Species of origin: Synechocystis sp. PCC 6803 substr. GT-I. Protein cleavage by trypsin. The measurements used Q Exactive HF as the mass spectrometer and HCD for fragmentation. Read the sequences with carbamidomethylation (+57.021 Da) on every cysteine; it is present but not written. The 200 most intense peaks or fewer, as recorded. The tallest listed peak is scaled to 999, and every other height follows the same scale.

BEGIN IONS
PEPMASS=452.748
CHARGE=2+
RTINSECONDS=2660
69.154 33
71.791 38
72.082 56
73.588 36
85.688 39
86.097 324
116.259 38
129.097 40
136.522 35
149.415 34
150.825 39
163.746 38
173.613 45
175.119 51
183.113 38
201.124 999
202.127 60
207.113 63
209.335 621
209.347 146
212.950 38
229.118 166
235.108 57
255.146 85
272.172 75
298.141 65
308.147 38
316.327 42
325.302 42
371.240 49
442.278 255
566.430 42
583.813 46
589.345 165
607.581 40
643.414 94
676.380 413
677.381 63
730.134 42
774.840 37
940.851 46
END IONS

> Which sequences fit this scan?
DISFAVPR [99%]

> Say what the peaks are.
a2	201.124
y6	676.380
imm(L/I)	86.097
y4	442.278
b2	229.118
y5	589.345
y2-NH3	255.146
y2	272.172
b3-H2O	298.141
SF-CO internal	207.113
y6 M+1	677.381
a2 M+1	202.127
SF internal	235.108
imm(V)	72.082
y1	175.119
y3	371.240

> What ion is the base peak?
The ion a2 gives the peak at m/z 201.124; it corresponds to the first 2 residues (DI), charge 1+, minus CO.